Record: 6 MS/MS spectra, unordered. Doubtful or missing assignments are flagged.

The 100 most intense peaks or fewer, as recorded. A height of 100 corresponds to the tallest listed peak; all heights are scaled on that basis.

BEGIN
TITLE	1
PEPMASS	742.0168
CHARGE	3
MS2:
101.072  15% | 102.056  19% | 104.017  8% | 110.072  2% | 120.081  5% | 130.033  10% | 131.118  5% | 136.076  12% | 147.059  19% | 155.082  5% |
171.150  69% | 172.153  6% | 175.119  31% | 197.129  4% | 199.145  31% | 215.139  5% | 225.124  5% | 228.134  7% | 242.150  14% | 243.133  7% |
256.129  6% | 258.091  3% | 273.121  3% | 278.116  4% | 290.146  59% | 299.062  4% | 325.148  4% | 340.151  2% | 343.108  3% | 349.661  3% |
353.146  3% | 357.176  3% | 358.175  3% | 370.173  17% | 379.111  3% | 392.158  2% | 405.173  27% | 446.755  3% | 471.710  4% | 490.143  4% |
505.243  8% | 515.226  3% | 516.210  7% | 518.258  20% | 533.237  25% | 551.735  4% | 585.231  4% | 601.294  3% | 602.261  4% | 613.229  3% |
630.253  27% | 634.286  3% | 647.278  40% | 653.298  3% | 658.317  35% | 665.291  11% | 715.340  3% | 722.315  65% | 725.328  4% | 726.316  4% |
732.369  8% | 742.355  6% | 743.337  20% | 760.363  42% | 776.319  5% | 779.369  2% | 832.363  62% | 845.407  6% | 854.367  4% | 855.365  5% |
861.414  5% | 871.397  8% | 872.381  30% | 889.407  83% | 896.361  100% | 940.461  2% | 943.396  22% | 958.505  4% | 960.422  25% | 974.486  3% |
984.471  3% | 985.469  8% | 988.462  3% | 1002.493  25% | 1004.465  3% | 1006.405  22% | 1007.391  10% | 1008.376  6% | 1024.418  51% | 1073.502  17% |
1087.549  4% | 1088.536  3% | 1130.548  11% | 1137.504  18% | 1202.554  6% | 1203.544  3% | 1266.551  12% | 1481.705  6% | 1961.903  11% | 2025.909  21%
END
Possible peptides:
1. VVPGTNYNLEIQC[+71.0371]GM[+15.9949]IDDR	90%
Elemental formula: C93H150N26O33S2 | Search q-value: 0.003
Peaks accounted for: y1 = 175.119; y2 = 290.146; y3 = 405.173; y4 = 518.258; y5 = 665.291; y6 = 722.315; y7 = 896.361; y8 = 1024.418; y9 = 1137.504; y10 = 1266.551; y17 = 2025.909; b2 = 199.145; b9 = 958.505; b10 = 1087.549; y2-NH3 = 273.121; y5-CH4SO = 601.294; y5-H2O = 647.278; y6-CH4SO = 658.317; y6-NH3²⁺ = 353.146; y7-CH4SO = 832.363; y8-CH4SO = 960.422; y8-H2O = 1006.405; y8-NH3 = 1007.391; y9-CH4SO = 1073.502; y10-CH4SO = 1202.554; y17-CH4SO = 1961.903; a2 = 171.150; internal PG = 155.082; internal VP = 197.129; internal LE-CO = 215.139; internal LE-H2O = 225.124; internal NL = 228.134; internal IQ = 242.150; internal LE = 243.133; internal PGT = 256.129; internal NY = 278.116; internal NLE = 357.176; internal PGTN = 370.173; internal C[+71.0371]GM[+15.9949] = 379.111; internal NYN = 392.158; internal NYNL = 505.243; internal PGTNY = 533.237; Q immonium = 101.072; E immonium = 102.056; Y immonium = 136.076; a2 iso1 = 172.153

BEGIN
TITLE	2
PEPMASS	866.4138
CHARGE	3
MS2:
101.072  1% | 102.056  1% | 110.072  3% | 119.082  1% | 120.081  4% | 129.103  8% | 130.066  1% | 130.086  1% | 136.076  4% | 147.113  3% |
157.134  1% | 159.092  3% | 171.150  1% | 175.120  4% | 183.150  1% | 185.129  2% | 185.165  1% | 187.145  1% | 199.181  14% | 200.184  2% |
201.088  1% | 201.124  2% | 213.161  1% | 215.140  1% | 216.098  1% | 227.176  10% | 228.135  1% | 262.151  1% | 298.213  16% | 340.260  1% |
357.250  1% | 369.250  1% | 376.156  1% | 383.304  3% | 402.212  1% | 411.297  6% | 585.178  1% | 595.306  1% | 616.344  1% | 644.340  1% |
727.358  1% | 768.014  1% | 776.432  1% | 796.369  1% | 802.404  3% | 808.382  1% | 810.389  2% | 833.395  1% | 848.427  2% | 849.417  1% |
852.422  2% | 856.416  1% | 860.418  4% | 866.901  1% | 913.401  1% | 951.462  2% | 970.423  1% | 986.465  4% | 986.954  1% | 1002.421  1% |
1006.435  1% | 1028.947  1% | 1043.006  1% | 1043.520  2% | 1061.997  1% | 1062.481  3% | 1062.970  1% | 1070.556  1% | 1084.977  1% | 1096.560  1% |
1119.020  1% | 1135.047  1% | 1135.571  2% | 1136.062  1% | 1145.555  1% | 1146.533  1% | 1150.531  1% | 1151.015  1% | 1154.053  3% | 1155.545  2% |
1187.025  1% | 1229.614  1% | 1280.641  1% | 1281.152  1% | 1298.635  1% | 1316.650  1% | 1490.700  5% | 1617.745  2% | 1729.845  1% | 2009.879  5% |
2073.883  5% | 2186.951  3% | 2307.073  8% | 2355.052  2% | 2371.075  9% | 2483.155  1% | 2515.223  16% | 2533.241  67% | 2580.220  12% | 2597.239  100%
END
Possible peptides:
1. LIALLANGEFHSGEQLGETLGM[+15.9949]SR and a calcium ion in place of two protons (+37.947 Da), position not fixed by the fragments	40%
Peaks accounted for: y1 = 175.120; y2 = 262.151; y19 = 2073.883; y20 = 2186.951; y21²⁺ = 1150.531; y22 = 2371.075; b2 = 227.176; b3 = 298.213; b4 = 411.297; b14 = 1490.700; y4-CH4SO = 402.212; y6-CH4SO = 616.344; y8-CH4SO = 802.404; y12-CH4SO = 1229.614; y13-CH4SO = 1316.650; y19-CH4SO = 2009.879; y20-H2O²⁺ = 1084.977; y22-CH4SO = 2307.073; a2 = 199.181; a4 = 383.304; precursor-H2O³⁺ = 860.418; precursor = 2597.239; internal ALLA = 369.250; Q immonium = 101.072; E immonium = 102.056; H immonium = 110.072; F immonium = 120.081; a2 iso1 = 200.184

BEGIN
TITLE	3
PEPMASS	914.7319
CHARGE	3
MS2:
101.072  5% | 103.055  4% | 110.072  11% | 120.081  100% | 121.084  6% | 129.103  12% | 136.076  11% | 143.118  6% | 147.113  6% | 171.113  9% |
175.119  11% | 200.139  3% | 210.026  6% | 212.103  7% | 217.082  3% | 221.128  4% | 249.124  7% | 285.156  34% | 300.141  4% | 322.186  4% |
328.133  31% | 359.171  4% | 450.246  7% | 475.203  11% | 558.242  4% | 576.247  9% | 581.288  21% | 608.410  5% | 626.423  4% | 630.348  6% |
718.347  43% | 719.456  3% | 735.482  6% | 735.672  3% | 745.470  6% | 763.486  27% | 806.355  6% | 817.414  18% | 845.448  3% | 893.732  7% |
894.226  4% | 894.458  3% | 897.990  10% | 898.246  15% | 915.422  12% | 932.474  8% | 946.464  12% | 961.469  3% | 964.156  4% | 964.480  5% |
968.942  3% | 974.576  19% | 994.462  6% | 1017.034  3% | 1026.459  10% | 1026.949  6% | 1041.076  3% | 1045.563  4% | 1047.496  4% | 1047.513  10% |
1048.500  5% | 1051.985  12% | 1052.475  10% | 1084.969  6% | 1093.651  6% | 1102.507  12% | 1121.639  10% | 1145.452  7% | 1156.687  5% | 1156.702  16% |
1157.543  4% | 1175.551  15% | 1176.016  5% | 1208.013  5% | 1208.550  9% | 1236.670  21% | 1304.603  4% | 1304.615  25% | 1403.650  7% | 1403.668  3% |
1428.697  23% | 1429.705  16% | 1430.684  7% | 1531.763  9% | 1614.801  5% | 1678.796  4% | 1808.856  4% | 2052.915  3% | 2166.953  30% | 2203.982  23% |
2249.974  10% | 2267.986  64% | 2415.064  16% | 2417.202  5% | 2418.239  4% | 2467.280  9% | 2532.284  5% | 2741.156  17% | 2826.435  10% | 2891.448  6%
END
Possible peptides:
1. C[+39.9949]ALFTDDEEM[+15.9949]KVEQTEVHMQFR	70%
Peaks accounted for: y1 = 175.119; y2 = 322.186; y3 = 450.246; y4 = 581.288; y5 = 718.347; y6 = 817.414; y7 = 946.464; y8 = 1047.496; y9 = 1175.551; y10 = 1304.603; y11 = 1403.668; y12 = 1531.763; y13 = 1678.796; y15²⁺ = 968.942; y16²⁺ = 1026.459; y17 = 2166.953; y18 = 2267.986; y19 = 2415.064; y19²⁺ = 1208.013; b3 = 328.133; b4 = 475.203; b5 = 576.247; y9-H2O = 1157.543; y13-CH4SO = 1614.801; y16-CH4SO²⁺ = 994.462; y18-CH4SO = 2203.982; y18-H2O = 2249.974; b5-H2O = 558.242; a3 = 300.141; internal TD = 217.082; internal FT-CO = 221.128; internal FT = 249.124; Q immonium = 101.072; H immonium = 110.072; F immonium = 120.081; F immonium iso1 = 121.084; y8 iso1 = 1048.500

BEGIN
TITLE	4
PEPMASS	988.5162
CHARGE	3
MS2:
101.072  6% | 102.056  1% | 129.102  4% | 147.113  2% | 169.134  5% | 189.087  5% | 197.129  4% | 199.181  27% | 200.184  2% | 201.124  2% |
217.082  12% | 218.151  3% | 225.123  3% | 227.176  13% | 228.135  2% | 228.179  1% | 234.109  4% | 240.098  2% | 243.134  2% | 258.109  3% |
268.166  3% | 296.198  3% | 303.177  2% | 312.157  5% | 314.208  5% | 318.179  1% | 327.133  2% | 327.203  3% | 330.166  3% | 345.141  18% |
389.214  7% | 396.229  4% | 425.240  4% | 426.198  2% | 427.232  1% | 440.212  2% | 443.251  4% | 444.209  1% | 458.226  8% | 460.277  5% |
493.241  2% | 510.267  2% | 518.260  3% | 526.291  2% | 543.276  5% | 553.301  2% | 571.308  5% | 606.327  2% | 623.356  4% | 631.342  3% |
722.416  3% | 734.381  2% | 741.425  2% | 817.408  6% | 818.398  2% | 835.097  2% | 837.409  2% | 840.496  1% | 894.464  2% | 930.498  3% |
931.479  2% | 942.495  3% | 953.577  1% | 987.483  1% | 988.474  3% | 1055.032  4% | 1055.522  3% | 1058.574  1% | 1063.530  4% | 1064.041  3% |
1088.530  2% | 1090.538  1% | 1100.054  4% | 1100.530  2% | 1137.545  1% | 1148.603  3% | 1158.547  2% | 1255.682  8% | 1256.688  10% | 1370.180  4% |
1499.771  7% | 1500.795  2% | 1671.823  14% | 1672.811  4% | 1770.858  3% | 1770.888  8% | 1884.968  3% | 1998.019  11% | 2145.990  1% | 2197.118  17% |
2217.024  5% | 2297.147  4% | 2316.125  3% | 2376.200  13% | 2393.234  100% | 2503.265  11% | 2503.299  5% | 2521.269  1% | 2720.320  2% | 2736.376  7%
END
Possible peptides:
1. LISEQPVAQNLVGDN[+0.9840]QPTKLGELEGNAK	70%
2. LISEQPVAQNLVGDNQ[+0.9840]PTKLGELEGNAK	30%
Positional isomers that this scan does not fully resolve.
Peaks accounted for, assuming the first: y1 = 147.113; y2 = 218.151; y4 = 389.214; y5 = 518.260; y6 = 631.342; y8 = 817.408; y9 = 930.498; y10 = 1058.574; y12 = 1256.688; y14 = 1499.771; y16 = 1671.823; y17 = 1770.888; y18²⁺ = 942.495; y19 = 1998.019; y21 = 2197.118; y22²⁺ = 1148.603; y23 = 2393.234; y24 = 2521.269; b2 = 227.176; b3 = 314.208; b4 = 443.251; b5 = 571.308; y1-H2O = 129.102; y2-NH3 = 201.124; y20-NH3²⁺ = 1055.032; y21-NH3²⁺ = 1090.538; y23-NH3 = 2376.200; y24-H2O = 2503.265; y26-NH3 = 2720.320; b3-H2O = 296.198; b4-H2O = 425.240; b5-H2O = 553.301; a2 = 199.181; internal PV-CO = 169.134; internal SE-CO = 189.087; internal PV = 197.129; internal SE = 217.082; internal EL-H2O = 225.123; internal NL = 228.135; internal EQ-H2O = 240.098; internal EL = 243.134; internal EQ = 258.109; internal PVA = 268.166; internal ISE-H2O = 312.157; internal SEQ-H2O = 327.133; internal NLV = 327.203; internal ISE = 330.166; internal SEQ = 345.141; internal QPVA = 396.229; internal AQNL = 427.232; internal ISEQ = 458.226; internal PVAQN = 510.267; internal PVAQNL = 623.356; Q immonium = 101.072; E immonium = 102.056; a2 iso1 = 200.184; b2 iso1 = 228.179

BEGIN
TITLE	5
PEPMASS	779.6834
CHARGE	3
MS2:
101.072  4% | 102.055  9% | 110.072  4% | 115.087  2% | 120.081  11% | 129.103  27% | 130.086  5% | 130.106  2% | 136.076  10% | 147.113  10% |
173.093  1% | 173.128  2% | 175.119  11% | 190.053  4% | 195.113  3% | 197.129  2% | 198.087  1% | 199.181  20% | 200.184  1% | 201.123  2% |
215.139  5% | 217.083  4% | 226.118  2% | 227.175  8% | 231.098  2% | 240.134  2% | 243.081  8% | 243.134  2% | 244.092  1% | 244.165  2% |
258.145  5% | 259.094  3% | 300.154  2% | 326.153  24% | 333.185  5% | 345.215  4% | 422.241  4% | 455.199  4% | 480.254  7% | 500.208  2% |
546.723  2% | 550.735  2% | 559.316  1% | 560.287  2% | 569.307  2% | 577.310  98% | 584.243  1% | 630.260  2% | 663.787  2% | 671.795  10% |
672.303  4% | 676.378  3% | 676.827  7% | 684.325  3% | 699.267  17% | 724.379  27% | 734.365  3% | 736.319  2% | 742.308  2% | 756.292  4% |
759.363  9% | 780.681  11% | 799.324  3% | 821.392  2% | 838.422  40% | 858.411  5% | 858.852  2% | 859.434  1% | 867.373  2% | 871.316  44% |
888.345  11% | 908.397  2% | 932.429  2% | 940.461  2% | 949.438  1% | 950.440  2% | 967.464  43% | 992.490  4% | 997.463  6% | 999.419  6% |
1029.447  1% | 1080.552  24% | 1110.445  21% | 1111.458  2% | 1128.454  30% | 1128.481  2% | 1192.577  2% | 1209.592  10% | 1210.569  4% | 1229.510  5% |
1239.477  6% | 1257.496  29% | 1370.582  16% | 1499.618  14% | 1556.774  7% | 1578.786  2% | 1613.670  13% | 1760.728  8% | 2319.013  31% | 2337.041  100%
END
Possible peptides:
1. SD[-18.0106]NREDGDKEELENFPFSAR	65%
2. S[-18.0106]DNREDGDKEELENFPFSAR	20%
Positional isomers that this scan does not fully resolve.
Peaks accounted for, assuming the first: y1 = 175.119; y3 = 333.185; y4 = 480.254; y5 = 577.310; y6 = 724.379; y7 = 838.422; y8 = 967.464; y9 = 1080.552; y10 = 1209.592; b4 = 455.199; b5 = 584.243; b6 = 699.267; b7 = 756.292; b8 = 871.316; b9 = 999.419; b9²⁺ = 500.208; b10 = 1128.454; b11 = 1257.496; b12 = 1370.582; b13 = 1499.618; b14 = 1613.670; b15 = 1760.728; y5-NH3 = 560.287; y7-NH3 = 821.392; y8-NH3 = 950.440; y10-NH3 = 1192.577; b10-H2O = 1110.445; b11-H2O = 1239.477; a11 = 1229.510; precursor = 2337.041; internal EL-CO = 215.139; internal EE-CO = 231.098; internal KE-H2O = 240.134; internal EL = 243.134; internal EN = 244.092; internal KE = 258.145; internal EE = 259.094; E immonium = 102.055; F immonium = 120.081; b10-H2O iso1 = 1111.458

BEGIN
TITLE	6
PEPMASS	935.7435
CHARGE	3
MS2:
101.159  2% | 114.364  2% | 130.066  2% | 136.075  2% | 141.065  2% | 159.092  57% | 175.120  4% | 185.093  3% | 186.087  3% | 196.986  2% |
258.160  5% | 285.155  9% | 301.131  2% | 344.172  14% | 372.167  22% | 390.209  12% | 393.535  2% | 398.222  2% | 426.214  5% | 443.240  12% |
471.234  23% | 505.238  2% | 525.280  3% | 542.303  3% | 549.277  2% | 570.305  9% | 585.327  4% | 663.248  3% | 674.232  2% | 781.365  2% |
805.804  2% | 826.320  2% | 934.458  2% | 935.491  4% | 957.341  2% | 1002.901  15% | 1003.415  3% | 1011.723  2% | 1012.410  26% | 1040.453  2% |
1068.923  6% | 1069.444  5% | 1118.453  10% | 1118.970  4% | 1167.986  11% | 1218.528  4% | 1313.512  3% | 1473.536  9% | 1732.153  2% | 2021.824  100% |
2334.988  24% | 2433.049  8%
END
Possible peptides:
1. GGAWVVVDPSINHC[+57.0215]GAVEM[+15.9949]YC[+57.0215]D[-18.0106]GSAR	15%
2. GGAWVVVDPSINHC[+57.0215]GAVE[-18.0106]M[+15.9949]YC[+57.0215]DGSAR	15%
Positional isomers that this scan does not fully resolve.
Peaks accounted for, assuming the first: y1 = 175.120; y4 = 390.209; y8 = 957.341; y12 = 1313.512; y13 = 1473.536; y14²⁺ = 805.804; y18 = 2021.824; y19²⁺ = 1068.923; y20²⁺ = 1118.453; y21 = 2334.988; y21²⁺ = 1167.986; b3 = 186.087; b4 = 372.167; b5 = 471.234; b6 = 570.305; y18-NH3²⁺ = 1002.901; a4 = 344.172; a5 = 443.240; internal PS = 185.093; internal PSINH = 549.277; Y immonium = 136.075; W immonium = 159.092

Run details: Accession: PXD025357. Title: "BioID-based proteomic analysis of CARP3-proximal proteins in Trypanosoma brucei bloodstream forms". The sample analysed here came from Trypanosoma brucei. Proteins were proteolysed with trypsin. Note that the instrument was Q Exactive. The peak lists were processed by MaxQuant, which moves fragments of known charge to their 1+ m/z.